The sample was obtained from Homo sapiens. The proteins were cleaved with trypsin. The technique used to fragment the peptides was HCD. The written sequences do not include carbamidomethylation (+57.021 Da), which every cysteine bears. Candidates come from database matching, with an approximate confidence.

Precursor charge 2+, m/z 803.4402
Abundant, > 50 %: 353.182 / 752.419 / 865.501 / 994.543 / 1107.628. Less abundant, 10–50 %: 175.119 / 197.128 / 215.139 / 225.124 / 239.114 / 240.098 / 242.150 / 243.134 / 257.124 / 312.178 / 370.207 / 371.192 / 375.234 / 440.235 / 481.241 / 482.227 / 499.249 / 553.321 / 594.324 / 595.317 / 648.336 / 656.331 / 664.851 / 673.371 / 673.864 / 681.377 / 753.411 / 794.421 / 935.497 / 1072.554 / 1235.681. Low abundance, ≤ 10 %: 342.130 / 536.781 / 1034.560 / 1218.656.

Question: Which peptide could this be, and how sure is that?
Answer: ELQQLELAQIQHR
P(correct): 99%
Other contenders: none close

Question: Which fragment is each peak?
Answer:
- 175.12: y1
- 215.14: a2
- 225.12: b2-H2O
- 242.15: int(LQ)
- 243.13: b2
- 257.12: int(QQ)
- 312.18: y2
- 353.18: b3-H2O
- 370.21: int(LQQ)
- 371.19: b3
- 440.24: y3
- 481.24: b4-H2O
- 482.23: b4-NH3
- 499.25: b4
- 553.32: y4
- 594.32: b5-H2O
- 673.37: y11-H2O²⁺
- 673.86: y11-NH3²⁺
- 681.38: y5
- 752.42: y6
- 865.50: y7
- 994.54: y8
- 1107.63: y9
- 1218.66: y10-NH3
- 1235.68: y10